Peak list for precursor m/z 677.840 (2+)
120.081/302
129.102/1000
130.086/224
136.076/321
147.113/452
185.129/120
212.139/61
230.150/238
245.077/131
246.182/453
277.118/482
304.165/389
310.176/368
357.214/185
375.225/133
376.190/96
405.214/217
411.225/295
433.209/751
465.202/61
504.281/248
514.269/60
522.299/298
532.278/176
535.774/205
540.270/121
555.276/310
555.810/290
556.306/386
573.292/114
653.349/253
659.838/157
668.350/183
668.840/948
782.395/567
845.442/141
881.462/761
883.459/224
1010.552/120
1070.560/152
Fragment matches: 147.113 [y1+]; 310.176 [y2+]; 411.225 [y3+]; 540.270 [y4+]; 653.349 [y5+]; 782.395 [y6+]; 881.462 [y7+]; 555.810 [y9++]; 245.077 [b2+]; 573.292 [b5+]; 129.102 [y1-H2O+]; 130.086 [y1-NH3+]; 555.276 [b5-H2O+]; 668.840 [parent-H2O++]; 212.139 [internal TK-H2O]; 230.150 [internal TK]; 357.214 [internal KVE]; 136.076 [imm Y]; 556.306 [y9++ iso1]
Best match: Q(+0.98)DTKVELETYK
Reliability: very high
Calculated monoisotopic mass: 1353.6664 Da; Source protein: RUN and FYVE domain-containing protein 1 (RUFY1, Q96T51); Protein positions: 380-390; Taxon: Homo sapiens; Order taken from the database: Q1-D2, T3-K4

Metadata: Taxonomy: Homo sapiens. Proteolysis: trypsin. How were the ions fragmented? By HCD.